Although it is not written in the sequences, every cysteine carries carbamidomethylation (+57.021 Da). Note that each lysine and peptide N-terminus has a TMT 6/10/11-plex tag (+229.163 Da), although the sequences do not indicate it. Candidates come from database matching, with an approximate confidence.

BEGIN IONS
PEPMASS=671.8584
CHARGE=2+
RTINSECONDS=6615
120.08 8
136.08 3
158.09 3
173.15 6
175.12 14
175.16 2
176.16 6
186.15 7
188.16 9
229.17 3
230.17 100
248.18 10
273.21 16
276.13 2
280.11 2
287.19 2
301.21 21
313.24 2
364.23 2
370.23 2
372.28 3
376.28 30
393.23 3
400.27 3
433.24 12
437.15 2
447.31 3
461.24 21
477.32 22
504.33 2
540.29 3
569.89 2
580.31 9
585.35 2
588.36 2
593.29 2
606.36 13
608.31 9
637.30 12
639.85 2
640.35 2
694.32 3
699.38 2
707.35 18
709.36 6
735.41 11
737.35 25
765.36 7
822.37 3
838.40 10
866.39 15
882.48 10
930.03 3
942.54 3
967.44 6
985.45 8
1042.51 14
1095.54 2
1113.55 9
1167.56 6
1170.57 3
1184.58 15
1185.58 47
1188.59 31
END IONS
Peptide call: ACFEETK (confidence 99%)
Mods: only the fixed ones; Molecular formula: C53[13C]8H97N11[15N]2O18S; Monoisotopic mass: 1341.7004 Da; Intensity explained: 57%; Protein's organism: Homo sapiens; Stretches of unproven order: none
Ion assignments:
230.17  whole tag
376.28  y1
737.35  b4
477.32  y2
301.21  b1
461.24  b2
273.21  a1
866.39  b5
1042.51  y6
606.36  y3
433.24  a2
735.41  y4
838.40  a5
882.48  y5
580.31  a3
608.31  b3
120.08  imm F
967.44  b6
709.36  a4
437.15  int(CFE)
588.36  y3-18

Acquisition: Source species: Homo sapiens. Sample details: material: lung tissue; clinical group: never-smoker lung adenocarcinoma without EGFR or ALK alteration; extract: tryptic peptides, high-pH reversed-phase fraction, global proteome; fraction: 9. Digestion enzyme: trypsin. Instrument = Q Exactive; fragmentation = HCD.